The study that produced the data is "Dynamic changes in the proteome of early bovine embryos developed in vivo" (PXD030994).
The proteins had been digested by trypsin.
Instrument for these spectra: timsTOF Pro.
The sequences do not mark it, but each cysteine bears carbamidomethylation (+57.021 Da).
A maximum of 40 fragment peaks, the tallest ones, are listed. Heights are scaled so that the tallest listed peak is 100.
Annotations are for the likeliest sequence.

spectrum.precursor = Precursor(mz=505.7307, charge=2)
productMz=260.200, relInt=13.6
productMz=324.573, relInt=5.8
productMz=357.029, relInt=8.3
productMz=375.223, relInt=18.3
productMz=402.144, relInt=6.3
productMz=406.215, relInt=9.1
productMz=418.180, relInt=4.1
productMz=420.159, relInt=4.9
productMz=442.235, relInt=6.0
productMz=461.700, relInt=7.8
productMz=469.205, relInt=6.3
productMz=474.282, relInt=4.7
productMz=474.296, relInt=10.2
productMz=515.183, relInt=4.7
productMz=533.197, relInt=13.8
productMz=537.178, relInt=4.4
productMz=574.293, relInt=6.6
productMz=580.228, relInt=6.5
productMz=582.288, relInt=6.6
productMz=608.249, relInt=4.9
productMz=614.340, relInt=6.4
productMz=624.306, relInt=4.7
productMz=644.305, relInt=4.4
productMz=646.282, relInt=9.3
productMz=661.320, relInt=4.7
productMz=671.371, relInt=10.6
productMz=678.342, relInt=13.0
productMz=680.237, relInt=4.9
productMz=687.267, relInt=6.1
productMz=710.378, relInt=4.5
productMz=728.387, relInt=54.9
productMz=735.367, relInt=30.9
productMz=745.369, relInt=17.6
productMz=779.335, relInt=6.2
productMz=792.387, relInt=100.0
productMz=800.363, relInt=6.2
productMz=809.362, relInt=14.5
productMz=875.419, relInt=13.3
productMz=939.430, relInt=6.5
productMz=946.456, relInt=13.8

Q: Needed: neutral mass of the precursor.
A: First m/z − 1.00728, then × 2: 1009.447 Da.

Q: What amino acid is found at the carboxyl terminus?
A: K = lysine.

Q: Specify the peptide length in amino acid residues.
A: Length: 10 residues.

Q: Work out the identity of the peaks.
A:
260.200: y2 +LK
375.223: y3 +D
474.296: y4 +V
678.342: y6 +GM(ox)
735.367: y7 +G
792.387: y8 +G
939.430: y9 +M(ox)
537.178: b6
661.320: y6-NH3
671.371: y7-CH4SO
728.387: y8-CH4SO
461.700: y9-NH3^2+
800.363: b9-CH4SO

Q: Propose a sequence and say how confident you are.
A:
#1 AM(ox)GGGM(ox)VDLK 0.99

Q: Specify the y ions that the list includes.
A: y2, y3, y4, y6, y7, y8 and y9.

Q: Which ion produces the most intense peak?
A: The signal at m/z 792.387 is annotated y8: the last 8 residues (GGGMVDLK), charge 1+.

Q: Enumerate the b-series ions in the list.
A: b6.

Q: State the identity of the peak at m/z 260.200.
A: The ion at m/z 260.200 is y2, corresponding to the last 2 residues (LK), charge 1+.